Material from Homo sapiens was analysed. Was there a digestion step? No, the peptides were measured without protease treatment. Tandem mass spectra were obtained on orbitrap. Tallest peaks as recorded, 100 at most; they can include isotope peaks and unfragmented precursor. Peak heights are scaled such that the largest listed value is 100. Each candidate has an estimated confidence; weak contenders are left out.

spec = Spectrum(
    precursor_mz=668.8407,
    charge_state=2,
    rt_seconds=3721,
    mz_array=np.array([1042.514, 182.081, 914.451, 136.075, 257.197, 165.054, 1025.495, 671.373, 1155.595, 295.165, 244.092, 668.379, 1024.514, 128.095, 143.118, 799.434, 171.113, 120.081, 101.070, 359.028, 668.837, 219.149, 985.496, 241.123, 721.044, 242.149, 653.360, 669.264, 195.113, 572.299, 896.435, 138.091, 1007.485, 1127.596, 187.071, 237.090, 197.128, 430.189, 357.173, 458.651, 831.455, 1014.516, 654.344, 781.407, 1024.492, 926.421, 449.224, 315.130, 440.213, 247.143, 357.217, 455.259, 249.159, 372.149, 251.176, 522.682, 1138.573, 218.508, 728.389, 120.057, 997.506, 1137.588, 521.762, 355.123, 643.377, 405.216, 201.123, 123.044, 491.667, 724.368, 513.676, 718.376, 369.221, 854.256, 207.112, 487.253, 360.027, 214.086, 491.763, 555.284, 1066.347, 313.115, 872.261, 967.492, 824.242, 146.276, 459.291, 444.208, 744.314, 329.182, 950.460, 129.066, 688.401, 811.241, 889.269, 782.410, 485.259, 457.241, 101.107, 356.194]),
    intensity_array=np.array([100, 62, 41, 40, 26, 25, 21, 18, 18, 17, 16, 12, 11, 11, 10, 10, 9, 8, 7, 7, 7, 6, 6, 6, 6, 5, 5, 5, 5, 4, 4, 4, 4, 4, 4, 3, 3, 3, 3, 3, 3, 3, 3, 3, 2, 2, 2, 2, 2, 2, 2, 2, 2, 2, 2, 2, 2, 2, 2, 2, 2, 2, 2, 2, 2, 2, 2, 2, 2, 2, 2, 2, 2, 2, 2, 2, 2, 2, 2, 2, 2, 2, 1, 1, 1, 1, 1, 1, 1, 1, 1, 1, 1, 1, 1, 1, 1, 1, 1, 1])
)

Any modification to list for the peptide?
Negative.

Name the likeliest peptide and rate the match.
KLDNTVQDAGLY
Conf.: 99%
Not ruled out: none

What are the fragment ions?
101.070 → immonium Q
101.107 → a1
129.066 → internal-AG
136.075 → immonium Y
143.118 → internal-GL-28
171.113 → internal-GL
182.081 → y1
187.071 → internal-DA
201.123 → internal-TV
242.149 → internal-AGL
244.092 → internal-QD
295.165 → y2
315.130 → internal-QDA
329.182 → internal-TVQ
357.217 → b3
372.149 → internal-QDAG
405.216 → y4-18
444.208 → internal-LDNT
449.224 → b8-17(2+)
521.762 → b10(2+)
555.284 → b5-17
572.299 → b5
643.377 → a6
653.360 → b6-18
654.344 → b6-17
668.837 → precursor(2+)
671.373 → b6
799.434 → b7
914.451 → b8
967.492 → b9-18
985.496 → b9
1014.516 → a10
1024.514 → b10-18
1025.495 → b10-17
1042.514 → b10
1137.588 → b11-18
1138.573 → b11-17
1155.595 → b11

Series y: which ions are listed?
y1 and y2.

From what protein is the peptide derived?
Ubiquitin carboxyl-terminal hydrolase 4 (USP4, Q13107), residues 197 to 208.